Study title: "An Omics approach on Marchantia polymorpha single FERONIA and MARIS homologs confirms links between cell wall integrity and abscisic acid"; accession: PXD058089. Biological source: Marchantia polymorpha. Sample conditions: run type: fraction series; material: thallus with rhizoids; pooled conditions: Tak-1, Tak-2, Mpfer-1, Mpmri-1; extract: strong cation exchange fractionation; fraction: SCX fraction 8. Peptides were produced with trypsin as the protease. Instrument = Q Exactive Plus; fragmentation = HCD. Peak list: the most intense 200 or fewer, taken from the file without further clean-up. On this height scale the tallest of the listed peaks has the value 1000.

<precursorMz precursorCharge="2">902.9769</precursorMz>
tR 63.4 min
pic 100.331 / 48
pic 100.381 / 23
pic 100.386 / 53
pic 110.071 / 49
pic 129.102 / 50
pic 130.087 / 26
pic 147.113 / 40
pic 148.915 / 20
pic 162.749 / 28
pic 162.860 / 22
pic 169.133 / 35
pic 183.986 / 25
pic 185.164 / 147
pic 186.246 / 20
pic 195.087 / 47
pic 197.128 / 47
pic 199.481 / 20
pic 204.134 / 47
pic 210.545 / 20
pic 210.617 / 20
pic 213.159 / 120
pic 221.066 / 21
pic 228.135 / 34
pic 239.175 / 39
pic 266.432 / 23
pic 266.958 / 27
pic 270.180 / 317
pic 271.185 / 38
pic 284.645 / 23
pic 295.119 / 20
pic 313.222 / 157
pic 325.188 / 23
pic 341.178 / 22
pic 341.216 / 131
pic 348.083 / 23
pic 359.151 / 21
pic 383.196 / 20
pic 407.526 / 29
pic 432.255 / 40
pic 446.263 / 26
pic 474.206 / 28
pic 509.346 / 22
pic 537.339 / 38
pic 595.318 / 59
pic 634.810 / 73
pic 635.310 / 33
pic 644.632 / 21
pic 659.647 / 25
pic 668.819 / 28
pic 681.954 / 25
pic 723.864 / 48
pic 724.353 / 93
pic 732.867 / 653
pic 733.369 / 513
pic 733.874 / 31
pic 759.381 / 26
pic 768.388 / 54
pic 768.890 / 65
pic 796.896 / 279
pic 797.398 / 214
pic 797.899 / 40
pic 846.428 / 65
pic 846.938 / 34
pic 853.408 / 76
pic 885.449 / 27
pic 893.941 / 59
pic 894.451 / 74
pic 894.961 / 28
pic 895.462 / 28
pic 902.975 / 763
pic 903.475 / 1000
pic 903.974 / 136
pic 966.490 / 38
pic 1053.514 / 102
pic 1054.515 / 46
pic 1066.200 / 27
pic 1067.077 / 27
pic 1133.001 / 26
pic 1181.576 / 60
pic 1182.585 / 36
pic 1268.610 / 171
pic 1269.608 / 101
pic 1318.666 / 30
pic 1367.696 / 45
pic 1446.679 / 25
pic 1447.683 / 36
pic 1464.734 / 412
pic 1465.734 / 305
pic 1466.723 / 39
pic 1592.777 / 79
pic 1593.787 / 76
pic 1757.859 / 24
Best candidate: LVGAPVSQSLEEYREK (0.99)
Mods: none
Formula: C79H129N21O27
Monoisotopic mass: 1803.9367 Da
Backbone bonds with an ion: 14 of 15
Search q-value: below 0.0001
Protein: MI domain-containing protein (AXG93_4343s1630, A0A176VVE9)
Stretches of unproven order: R14-E15
Matched peaks:
903.475,p++ isotope
902.975,p++
732.867,y12++
733.369,y12++ isotope
1464.734,y12
270.180,b3
1465.734,y12 isotope
796.896,y14++
797.398,y14++ isotope
1268.610,y10
313.222,a4
185.164,a2
903.974,p++ 2nd isotope
341.216,b4
213.159,b2
1053.514,y8
1269.608,y10 isotope
724.353,y5
1592.777,y14
853.408,y6
1593.787,y14 isotope
894.451,p-NH3++
634.810,y10++
768.890,y13++ isotope
846.428,y15++
1181.576,y9
595.318,y4
768.388,y13++
129.102,y1-H2O
723.864,y12-H2O++
197.128,internal-PV
1054.515,y8 isotope
1367.696,y11
797.899,y14++ 2nd isotope
432.255,y3
147.113,y1
537.339,b6
271.185,b3 isotope
966.490,y7
1447.683,y12-NH3
1182.585,y9 isotope
169.133,internal-PV-CO
228.135,internal-VGA
635.310,y10++ isotope
733.874,y12++ 2nd isotope
759.381,y13-H2O++
130.087,y1-NH3
325.188,internal-VGAP
509.346,a6